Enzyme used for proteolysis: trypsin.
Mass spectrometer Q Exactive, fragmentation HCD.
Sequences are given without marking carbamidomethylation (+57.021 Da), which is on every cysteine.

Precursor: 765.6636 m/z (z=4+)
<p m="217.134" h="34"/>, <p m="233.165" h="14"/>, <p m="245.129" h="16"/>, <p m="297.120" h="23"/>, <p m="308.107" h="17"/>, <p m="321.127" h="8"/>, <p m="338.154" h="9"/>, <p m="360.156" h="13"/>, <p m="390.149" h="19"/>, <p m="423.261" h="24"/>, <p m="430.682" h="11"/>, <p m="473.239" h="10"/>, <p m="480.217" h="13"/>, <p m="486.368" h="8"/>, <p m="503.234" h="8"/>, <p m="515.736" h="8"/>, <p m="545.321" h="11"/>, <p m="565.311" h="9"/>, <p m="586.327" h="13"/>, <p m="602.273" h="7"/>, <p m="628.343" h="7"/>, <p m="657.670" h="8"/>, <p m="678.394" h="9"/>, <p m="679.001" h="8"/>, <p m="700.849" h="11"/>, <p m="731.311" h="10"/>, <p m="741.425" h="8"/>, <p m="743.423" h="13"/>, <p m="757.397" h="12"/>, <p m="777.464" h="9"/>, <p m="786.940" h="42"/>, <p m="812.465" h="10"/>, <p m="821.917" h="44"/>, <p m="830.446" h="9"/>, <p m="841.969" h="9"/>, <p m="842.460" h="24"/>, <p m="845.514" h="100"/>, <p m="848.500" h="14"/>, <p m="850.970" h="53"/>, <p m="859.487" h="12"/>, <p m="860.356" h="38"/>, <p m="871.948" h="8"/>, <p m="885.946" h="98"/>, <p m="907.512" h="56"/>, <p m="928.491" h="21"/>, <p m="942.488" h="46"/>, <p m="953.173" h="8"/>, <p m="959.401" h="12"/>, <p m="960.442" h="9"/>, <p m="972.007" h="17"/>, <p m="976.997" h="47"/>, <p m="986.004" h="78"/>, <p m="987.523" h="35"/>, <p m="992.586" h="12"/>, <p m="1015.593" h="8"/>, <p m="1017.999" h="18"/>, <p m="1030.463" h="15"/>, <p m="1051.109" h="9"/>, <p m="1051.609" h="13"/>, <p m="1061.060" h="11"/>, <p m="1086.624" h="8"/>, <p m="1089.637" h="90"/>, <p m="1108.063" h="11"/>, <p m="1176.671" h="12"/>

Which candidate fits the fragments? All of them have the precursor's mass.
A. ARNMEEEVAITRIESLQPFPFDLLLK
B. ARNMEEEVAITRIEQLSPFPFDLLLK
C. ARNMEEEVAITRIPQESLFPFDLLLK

B
Per candidate, the matched b and y ions number 21 for A, 24 for B and 16 for C.

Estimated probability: 99%
Marked peaks:
- y7, 845.51
- b15 2+, 885.95
- y9, 1089.64
- b17 2+, 986.00
- b17-H2O 2+, 977.00
- b16 2+, 942.49
- b14 2+, 821.92
- b7, 860.36
- int PF-CO, 217.13
- y7 2+, 423.26
- int PF, 245.13
- b9, 1030.46
- y18 2+ 13C, 1051.61
- int PFDLL, 586.33
- b8 2+, 480.22
- int PFD, 360.16
- y8, 992.59
- y10, 1176.67
- b13 2+, 757.40
- b12 2+, 700.85
- b19 2+, 1108.06
- y9 2+, 545.32
- b7 2+, 430.68
- b6, 731.31
- int PFDL, 473.24
- y18 2+, 1051.11
- b9 2+, 515.74
- b17 3+, 657.67
- y17 2+, 1015.59
- y4, 486.37
- b5, 602.27